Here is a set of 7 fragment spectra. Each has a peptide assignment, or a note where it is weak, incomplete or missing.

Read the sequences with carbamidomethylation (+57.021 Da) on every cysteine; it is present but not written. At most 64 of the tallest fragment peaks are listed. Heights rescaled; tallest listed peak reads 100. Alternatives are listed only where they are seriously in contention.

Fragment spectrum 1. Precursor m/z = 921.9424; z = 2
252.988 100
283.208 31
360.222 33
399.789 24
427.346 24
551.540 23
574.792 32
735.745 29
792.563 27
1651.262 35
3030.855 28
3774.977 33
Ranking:
#1 ESYGGAFSYHRVENVK - 55%
Peak identities: 360.22: y3

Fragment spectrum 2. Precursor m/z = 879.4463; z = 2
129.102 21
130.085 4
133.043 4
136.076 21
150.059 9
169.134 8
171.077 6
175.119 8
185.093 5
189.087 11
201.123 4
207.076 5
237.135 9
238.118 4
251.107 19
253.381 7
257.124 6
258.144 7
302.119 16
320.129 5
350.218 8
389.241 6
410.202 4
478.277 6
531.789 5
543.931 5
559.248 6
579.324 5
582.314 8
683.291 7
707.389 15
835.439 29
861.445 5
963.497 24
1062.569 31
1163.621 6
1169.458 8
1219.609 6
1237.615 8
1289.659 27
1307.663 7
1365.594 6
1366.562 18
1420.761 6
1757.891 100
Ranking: no reliable match

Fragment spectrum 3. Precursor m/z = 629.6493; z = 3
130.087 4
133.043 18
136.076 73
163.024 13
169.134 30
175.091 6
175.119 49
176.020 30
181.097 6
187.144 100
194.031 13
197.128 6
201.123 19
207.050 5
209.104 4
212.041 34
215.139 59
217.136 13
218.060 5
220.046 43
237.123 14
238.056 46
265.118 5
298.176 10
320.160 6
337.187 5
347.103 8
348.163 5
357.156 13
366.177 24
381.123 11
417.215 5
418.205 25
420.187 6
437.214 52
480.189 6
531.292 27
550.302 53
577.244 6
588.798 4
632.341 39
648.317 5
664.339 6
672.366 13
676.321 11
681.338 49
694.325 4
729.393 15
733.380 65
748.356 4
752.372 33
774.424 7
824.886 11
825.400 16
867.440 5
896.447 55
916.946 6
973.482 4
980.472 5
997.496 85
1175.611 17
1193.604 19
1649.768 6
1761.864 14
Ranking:
#1 LAFKCFEAQQRFADR - 25%
Peak identities: 175.12: y1, 181.10: y3++, 664.34: y5, 896.45: b7, 973.48: y8-H2O, 681.34: b11-H2O++, 133.04: immonium C(cam)

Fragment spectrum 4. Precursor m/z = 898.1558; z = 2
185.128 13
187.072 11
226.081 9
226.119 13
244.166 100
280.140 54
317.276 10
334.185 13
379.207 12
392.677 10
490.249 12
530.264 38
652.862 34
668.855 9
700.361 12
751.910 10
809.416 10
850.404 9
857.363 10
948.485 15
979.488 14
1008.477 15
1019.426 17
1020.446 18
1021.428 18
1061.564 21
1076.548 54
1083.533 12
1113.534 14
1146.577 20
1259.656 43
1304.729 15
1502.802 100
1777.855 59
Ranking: none found

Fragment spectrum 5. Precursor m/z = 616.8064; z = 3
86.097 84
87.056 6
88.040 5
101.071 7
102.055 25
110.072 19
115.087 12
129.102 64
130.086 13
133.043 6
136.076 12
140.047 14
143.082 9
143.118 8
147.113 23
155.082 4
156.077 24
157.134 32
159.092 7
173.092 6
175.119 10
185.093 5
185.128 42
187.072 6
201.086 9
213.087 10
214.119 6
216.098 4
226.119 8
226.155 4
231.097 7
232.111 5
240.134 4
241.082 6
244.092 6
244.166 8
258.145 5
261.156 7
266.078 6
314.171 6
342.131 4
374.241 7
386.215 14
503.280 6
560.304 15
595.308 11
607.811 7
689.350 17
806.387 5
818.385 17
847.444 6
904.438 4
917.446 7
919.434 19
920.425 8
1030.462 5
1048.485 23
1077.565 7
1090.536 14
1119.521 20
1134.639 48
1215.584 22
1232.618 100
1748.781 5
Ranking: no confident match

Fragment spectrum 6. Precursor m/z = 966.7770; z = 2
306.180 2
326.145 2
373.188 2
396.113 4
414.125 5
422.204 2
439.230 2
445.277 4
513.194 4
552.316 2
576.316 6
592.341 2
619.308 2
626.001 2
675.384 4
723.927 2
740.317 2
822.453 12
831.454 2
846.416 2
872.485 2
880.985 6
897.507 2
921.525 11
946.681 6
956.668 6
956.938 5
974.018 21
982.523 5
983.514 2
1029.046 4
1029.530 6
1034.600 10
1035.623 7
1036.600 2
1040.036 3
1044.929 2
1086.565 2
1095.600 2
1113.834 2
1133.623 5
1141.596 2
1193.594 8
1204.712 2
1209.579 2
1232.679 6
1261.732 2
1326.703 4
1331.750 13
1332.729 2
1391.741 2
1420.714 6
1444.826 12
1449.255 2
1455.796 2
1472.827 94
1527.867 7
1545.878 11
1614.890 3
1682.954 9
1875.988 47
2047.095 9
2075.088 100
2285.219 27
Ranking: unknown

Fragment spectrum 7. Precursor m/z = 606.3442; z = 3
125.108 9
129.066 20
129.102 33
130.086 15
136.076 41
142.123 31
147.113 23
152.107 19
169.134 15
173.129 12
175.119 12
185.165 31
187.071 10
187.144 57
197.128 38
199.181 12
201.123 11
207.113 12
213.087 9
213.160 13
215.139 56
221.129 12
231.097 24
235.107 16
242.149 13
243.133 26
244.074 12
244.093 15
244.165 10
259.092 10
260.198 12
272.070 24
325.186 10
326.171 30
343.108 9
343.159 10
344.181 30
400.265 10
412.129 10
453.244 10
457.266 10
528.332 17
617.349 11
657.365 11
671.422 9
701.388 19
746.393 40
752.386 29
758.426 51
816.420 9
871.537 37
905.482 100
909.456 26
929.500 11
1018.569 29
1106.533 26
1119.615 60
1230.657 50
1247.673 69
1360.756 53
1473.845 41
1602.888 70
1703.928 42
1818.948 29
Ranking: unassigned

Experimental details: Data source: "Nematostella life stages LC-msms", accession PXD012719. Sample source (organism): Nematostella vectensis. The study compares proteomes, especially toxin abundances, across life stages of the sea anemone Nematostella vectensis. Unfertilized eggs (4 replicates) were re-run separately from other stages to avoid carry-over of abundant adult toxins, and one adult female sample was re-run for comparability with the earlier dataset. Protein digestion was performed with trypsin. The measurements were made on Q Exactive. Peaks come from MaxQuant's processed lists, in which most multiply charged fragments are given as 1+.